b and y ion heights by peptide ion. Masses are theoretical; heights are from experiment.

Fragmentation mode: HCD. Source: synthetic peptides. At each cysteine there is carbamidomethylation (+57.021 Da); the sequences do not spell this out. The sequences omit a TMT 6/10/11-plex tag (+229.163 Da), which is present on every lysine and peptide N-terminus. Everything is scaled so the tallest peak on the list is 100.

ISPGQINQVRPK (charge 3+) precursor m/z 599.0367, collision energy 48
237.168 3 y2²⁺
315.218 2 y3²⁺
343.254 50 b1
376.276 30 y1
428.782 2 y5²⁺
430.286 64 b2
473.328 100 y2
485.803 2 y6²⁺
542.345 2 y7²⁺
584.361 24 b4
629.430 5 y3
634.885 4 y9²⁺
683.412 19 y10²⁺
712.419 41 b5
726.928 12 y11²⁺
728.498 3 y4
825.503 4 b6
856.557 3 y5
939.546 6 b7
970.600 8 y6
1067.605 3 b8
1083.684 5 y7
1268.764 6 y9
1365.816 5 y10
1452.848 3 y11

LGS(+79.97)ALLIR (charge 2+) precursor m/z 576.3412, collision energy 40
175.119 100 y1
288.203 17 y2
343.254 20 b1
400.276 11 b2
401.287 20 y3
514.371 8 y4
585.408 16 y5
638.311 2 b4
751.395 10 b5
752.407 4 y6
864.479 5 b6
977.563 1 b7

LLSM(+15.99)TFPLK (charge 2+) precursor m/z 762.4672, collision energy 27
343.254 73 b1
376.276 52 y1
456.338 61 b2
489.360 4 y2
543.370 22 b3
586.413 100 y3
690.406 15 b4
733.481 37 y4
791.453 20 b5
834.529 17 y5
938.522 31 b6
981.564 7 y6
1068.596 20 y7
1148.659 9 b8
1181.680 14 y8

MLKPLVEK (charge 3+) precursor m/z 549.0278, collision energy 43
361.211 80 b1
376.276 54 y1
416.280 52 b3²⁺
464.806 6 b4²⁺
474.295 45 b2
505.318 47 y2
521.348 34 b5²⁺
570.883 17 b6²⁺
586.394 16 y6²⁺
604.387 36 y3
635.404 10 b7²⁺
642.936 16 y7²⁺
717.471 14 y4
814.524 100 y5
831.553 11 b3
1041.689 3 b5
1140.758 1 b6
1269.801 2 b7

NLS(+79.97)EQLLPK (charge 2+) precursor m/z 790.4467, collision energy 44
344.213 61 b1
376.276 29 y1
457.297 17 b2
473.328 100 y2
586.413 8 y3
699.497 3 y4

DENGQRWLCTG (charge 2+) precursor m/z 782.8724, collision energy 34
177.087 12 y2
337.118 22 y3
345.197 100 b1
465.236 58 b6²⁺
474.240 46 b2
558.275 10 b7²⁺
588.283 19 b3
614.817 18 b8²⁺
645.304 18 b4
694.833 14 b9²⁺
773.363 18 b5
792.382 6 y6
929.464 6 b6
977.462 10 y8
1091.505 28 y9
1220.548 40 y10